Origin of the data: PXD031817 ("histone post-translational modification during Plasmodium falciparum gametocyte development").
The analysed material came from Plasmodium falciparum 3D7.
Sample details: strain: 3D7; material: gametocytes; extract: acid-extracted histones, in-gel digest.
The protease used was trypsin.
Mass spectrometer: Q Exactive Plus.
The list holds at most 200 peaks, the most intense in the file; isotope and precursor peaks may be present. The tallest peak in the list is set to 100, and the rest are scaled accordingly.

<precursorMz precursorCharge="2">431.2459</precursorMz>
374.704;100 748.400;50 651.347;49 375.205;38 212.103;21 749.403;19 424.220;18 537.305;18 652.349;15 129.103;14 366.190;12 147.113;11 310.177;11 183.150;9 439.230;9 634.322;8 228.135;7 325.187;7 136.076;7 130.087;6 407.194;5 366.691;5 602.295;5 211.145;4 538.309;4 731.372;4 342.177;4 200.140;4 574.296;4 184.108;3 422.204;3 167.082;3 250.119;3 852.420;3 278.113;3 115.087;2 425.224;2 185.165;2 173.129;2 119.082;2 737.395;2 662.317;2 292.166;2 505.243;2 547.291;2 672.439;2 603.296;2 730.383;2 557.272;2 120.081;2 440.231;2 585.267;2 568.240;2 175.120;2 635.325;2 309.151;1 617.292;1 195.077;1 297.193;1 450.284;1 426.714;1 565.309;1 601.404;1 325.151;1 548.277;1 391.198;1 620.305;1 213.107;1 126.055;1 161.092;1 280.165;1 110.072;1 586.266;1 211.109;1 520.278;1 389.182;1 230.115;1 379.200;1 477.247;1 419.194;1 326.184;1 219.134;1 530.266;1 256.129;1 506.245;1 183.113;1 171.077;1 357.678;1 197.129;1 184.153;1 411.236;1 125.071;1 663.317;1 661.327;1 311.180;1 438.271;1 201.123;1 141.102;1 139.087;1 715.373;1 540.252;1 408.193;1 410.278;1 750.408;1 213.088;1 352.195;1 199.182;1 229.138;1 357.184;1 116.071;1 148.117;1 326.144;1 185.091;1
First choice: LPNINYK
Confidence in the match: secure
Elemental formula: C40H64N10O11 | Mass error: +1.9 ppm | Protein match: Secreted ookinete protein, putative (PF3D7_0513700, A0A5K1K8W5) | Location: 518-524 | Species: Plasmodium falciparum | Stretches of unproven order: none
What each peak is:
* 129.10 = y1-H2O
* 130.09 = y1-NH3
* 136.08 = Imm-Y
* 147.11 = y1
* 148.12 = y1 isotope
* 183.15 = a2
* 184.11 = internal PN-CO
* 184.15 = a2 isotope
* 200.14 = internal NI-CO
* 211.15 = b2
* 212.10 = internal PN
* 213.11 = internal PN isotope
* 228.14 = internal NI
* 229.14 = internal NI isotope
* 250.12 = internal NY-CO
* 278.11 = internal NY
* 292.17 = y2-H2O
* 297.19 = a3
* 310.18 = y2
* 311.18 = y2 isotope
* 325.19 = b3
* 342.18 = internal NIN
* 366.19 = y6-NH3++
* 366.69 = y6-NH3++ isotope
* 374.70 = y6++
* 375.21 = y6++ isotope
* 391.20 = internal INY
* 407.19 = y3-NH3
* 410.28 = a4
* 424.22 = y3
* 425.22 = y3 isotope
* 438.27 = b4
* 439.23 = internal PNIN
* 440.23 = internal PNIN isotope
* 505.24 = internal NINY
* 506.25 = internal NINY isotope
* 520.28 = y4-NH3
* 537.31 = y4
* 538.31 = y4 isotope
* 602.30 = internal PNINY
* 603.30 = internal PNINY isotope
* 634.32 = y5-NH3
* 635.33 = y5-NH3 isotope
* 651.35 = y5
* 652.35 = y5 isotope
* 715.37 = b6
* 731.37 = y6-NH3
* 748.40 = y6
* 749.40 = y6 isotope
* 750.41 = y6 2nd isotope
Probably mixed in: TQLVDTADKFR, charge 3, m/z 431.90; its peaks: y1 175.12, b2 230.12, y3 450.28, y4 565.31, y6 737.40, y7 852.42